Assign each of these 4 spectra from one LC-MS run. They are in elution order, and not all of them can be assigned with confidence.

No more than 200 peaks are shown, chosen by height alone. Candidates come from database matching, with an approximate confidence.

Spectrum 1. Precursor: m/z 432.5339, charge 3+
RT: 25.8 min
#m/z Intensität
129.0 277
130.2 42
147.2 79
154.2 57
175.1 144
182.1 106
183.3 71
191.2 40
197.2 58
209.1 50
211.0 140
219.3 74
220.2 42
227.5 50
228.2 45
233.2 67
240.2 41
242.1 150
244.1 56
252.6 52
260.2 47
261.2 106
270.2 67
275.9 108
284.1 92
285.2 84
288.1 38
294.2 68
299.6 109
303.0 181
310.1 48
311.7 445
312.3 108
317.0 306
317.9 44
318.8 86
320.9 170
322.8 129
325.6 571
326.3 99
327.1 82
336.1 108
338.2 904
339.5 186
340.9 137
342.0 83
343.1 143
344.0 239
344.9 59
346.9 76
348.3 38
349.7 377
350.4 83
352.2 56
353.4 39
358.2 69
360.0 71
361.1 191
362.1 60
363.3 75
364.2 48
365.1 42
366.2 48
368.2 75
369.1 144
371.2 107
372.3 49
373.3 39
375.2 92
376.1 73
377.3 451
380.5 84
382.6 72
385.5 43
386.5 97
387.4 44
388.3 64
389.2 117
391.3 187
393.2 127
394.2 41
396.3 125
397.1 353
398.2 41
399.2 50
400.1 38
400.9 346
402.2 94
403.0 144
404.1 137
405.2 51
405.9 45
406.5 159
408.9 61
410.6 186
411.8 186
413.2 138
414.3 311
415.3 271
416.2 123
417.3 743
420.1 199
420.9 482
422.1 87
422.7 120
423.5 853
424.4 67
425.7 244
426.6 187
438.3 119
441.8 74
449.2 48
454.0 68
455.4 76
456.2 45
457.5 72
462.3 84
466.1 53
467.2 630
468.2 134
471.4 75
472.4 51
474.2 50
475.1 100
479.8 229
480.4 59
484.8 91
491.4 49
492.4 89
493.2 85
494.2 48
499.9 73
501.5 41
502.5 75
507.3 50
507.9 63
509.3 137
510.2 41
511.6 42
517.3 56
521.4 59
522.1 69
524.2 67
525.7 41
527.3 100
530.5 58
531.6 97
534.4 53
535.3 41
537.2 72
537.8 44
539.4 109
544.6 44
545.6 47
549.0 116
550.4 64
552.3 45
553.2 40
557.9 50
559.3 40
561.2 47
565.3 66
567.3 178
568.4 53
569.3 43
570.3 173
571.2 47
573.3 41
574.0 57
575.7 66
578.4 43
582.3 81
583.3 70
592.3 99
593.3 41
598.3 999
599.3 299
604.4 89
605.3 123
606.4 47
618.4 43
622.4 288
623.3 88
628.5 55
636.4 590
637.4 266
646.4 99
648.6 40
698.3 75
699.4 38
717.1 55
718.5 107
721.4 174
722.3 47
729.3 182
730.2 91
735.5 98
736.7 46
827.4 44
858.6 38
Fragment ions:
* 598.3 = y4
* 338.2 = y2
* 467.2 = y3
* 420.9 = y6²⁺
* 349.7 = b6²⁺
* 599.3 = y4 M+1
* 479.8 = b8²⁺
* 729.3 = y5
* 567.3 = b5
* 175.1 = y1
* 468.2 = y3 M+1
* 438.3 = b4-H2O
* 549.0 = y8²⁺
* 284.1 = b5²⁺
* 730.2 = y5 M+1
* 484.8 = y7²⁺
* 698.3 = b6
* 568.4 = b5 M+1
* 699.4 = b6 M+1
Sequence: QAKQE(-h2o)MMEYR [leaning]

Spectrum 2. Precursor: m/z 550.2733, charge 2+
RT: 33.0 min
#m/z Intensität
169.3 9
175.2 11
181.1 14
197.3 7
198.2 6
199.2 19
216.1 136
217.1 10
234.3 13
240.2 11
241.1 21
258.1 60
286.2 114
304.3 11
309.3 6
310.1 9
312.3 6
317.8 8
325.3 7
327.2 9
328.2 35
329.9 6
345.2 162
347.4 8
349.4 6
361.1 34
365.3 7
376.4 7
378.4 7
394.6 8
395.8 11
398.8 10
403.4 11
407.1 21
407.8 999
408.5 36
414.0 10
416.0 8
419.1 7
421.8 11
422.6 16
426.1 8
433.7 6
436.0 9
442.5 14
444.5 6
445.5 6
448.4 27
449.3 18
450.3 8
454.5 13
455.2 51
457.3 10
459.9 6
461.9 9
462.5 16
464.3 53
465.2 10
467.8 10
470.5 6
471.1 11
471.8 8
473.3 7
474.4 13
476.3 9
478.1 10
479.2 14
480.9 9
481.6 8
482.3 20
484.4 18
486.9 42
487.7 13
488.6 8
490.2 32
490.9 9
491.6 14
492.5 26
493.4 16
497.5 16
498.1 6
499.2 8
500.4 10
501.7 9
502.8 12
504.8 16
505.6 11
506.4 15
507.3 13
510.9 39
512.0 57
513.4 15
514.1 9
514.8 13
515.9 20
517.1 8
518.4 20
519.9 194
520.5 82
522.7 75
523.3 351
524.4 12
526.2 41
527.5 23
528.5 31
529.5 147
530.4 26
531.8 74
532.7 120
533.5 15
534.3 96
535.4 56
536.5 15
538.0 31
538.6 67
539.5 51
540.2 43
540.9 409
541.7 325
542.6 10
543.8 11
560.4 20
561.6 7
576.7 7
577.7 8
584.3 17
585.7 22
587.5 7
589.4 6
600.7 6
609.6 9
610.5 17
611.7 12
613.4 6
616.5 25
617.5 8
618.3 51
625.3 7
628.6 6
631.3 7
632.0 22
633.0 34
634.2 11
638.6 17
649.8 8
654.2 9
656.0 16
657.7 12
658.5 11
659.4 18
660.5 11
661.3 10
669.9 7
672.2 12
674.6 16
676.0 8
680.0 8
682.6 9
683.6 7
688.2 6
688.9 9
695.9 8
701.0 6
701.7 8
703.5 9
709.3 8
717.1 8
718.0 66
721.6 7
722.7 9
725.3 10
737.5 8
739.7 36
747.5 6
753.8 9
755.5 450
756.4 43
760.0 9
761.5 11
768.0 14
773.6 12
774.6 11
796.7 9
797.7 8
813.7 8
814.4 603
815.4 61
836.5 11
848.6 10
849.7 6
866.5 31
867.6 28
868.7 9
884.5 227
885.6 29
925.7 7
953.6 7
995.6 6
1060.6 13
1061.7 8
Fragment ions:
* 407.8 = y7²⁺
* 814.4 = y7
* 540.9 = precursor-H2O²⁺
* 286.2 = b3
* 815.4 = y7 M+1
* 258.1 = a3
* 618.3 = y5
* 361.1 = y3
* 490.2 = y4
Sequence: N(deam)GLPVQEGER [fairly confident]
Explained intensity: 32%
Protein: Myosin-binding protein C, slow-type (Mybpc1, A0A571BEN1)

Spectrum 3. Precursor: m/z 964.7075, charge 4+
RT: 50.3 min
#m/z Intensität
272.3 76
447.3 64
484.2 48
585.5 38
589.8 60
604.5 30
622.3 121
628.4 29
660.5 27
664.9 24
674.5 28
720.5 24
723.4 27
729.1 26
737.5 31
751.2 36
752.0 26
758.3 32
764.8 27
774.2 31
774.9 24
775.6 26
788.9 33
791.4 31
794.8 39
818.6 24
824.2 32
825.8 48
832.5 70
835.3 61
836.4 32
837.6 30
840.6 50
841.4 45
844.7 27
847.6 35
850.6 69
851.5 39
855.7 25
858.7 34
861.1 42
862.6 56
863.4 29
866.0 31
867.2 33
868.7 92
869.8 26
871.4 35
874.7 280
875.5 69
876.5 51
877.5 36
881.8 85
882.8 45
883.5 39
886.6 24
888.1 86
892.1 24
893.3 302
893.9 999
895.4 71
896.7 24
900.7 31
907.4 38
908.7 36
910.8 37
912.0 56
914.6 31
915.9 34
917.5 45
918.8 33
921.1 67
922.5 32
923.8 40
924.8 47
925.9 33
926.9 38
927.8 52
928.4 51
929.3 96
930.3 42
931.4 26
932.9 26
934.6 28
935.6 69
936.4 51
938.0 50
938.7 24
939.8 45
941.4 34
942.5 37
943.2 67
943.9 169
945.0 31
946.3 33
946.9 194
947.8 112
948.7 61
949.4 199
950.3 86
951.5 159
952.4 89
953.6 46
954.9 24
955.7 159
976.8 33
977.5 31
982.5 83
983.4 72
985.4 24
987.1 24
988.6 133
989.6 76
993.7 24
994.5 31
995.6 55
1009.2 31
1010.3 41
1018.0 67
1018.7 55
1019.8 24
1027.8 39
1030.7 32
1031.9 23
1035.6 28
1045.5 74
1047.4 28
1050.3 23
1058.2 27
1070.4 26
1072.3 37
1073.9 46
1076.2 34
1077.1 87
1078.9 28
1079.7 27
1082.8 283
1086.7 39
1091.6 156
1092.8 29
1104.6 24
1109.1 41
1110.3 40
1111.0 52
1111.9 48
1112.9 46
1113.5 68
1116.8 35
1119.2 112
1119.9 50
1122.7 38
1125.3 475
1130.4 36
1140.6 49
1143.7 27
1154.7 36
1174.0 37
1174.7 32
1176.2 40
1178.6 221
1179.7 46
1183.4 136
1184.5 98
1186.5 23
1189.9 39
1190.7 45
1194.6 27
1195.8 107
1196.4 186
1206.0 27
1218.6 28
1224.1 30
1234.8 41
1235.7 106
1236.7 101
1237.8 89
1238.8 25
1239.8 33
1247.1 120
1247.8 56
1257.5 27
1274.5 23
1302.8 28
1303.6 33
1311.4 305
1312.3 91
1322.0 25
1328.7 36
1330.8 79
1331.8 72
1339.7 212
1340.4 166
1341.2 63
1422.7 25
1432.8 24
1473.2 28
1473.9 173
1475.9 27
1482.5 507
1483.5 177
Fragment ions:
* 1482.5 = b29²⁺
* 1125.3 = b33³⁺
* 1311.4 = b25²⁺
* 893.3 = y8
* 1082.8 = b20²⁺
* 874.7 = b25³⁺
* 1178.6 = y11
* 1339.7 = b26²⁺
* 1183.4 = b23²⁺
* 988.6 = b29³⁺
* 1247.1 = b24²⁺
* 1195.8 = b35³⁺ or y24-NH3²⁺
* 1235.7 = y12
* 1236.7 = y12 M+1
* 484.2 = y4
* 1179.7 = y11 M+1
* 994.5 = y9
* 791.4 = b7
Sequence: AQINHNIAMQN(deam)GRVDGSNLEGGSQQGPSTPPNTPDPR [leaning] / AQINHNIAMQ(deam)NGRVDGSNLEGGSQQGPSTPPNTPDPR [doubtful]
The doubt is over which residue is modified.

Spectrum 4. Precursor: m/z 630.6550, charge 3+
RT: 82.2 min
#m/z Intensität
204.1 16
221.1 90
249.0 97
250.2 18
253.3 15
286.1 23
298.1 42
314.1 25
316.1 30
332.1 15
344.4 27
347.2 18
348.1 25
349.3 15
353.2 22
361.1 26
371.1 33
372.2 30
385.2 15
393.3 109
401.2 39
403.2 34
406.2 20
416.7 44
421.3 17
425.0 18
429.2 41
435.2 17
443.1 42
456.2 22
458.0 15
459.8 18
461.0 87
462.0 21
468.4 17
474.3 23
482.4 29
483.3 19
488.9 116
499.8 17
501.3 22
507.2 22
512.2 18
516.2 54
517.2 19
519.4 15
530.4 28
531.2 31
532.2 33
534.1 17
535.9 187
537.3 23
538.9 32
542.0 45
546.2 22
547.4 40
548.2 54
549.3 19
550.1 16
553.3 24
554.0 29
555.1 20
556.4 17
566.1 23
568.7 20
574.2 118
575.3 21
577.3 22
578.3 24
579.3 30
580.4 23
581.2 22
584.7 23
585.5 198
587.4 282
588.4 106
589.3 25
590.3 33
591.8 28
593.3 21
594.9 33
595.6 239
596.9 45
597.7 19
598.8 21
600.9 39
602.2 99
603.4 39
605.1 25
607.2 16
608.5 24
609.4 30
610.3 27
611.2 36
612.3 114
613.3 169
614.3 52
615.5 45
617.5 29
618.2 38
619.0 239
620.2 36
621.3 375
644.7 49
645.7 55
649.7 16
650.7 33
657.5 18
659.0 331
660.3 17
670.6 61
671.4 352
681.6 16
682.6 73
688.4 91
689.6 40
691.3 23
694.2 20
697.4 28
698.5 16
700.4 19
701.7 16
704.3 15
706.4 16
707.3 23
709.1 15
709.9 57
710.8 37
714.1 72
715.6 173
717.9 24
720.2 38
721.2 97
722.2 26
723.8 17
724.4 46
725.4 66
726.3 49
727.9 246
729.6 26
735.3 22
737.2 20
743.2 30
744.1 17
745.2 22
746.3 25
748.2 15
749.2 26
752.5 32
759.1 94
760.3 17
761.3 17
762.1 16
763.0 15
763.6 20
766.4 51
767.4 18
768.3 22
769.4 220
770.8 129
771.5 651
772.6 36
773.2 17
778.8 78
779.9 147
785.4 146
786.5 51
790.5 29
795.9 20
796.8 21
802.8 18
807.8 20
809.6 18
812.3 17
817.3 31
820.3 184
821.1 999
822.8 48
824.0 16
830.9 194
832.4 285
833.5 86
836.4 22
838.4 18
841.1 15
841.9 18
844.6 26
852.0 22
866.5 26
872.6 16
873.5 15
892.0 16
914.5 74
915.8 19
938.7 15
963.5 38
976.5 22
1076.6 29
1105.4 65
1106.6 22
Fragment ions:
* 671.4 = y6-NH3
* 659.0 = y11²⁺
* 585.5 = y10²⁺
* 830.9 = y14²⁺
* 535.9 = y9²⁺
* 820.3 = b7
* 715.6 = y12²⁺
* 779.9 = y13²⁺
* 785.4 = y7
* 574.2 = b5
* 488.9 = b8²⁺
* 393.3 = y7²⁺
* 602.2 = b10²⁺
* 721.2 = b6
* 688.4 = y6
* 461.0 = b4
* 914.5 = y8
* 1105.4 = b9
* 786.5 = y7 M+1
* 689.6 = y6 M+1
* 722.2 = b6 M+1
* 976.5 = b8
* 462.0 = b4 M+1
* 575.3 = b5 M+1
Sequence: C(pyrocam)STELFVREPPIMVTK [leaning]

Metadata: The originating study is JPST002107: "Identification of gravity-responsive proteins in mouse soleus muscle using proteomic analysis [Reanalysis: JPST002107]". The material is from Mus musculus. Proteomic study of mouse soleus muscle under altered gravity (spaceflight, hypergravity and hindlimb unloading) to find gravity-responsive proteins linked to muscle and bone loss. Muscles from male C57BL/6J mice were analysed against matched controls, and soluble and insoluble protein fractions appear to have been measured separately. Recorded for this sample: strain: C57BL/6J; material: soleus muscle; treatment: hypergravity. Protein cleavage by trypsin. The measurements were made on LTQ Orbitrap Elite. Expect fragment mass errors of up to 0.5 m/z.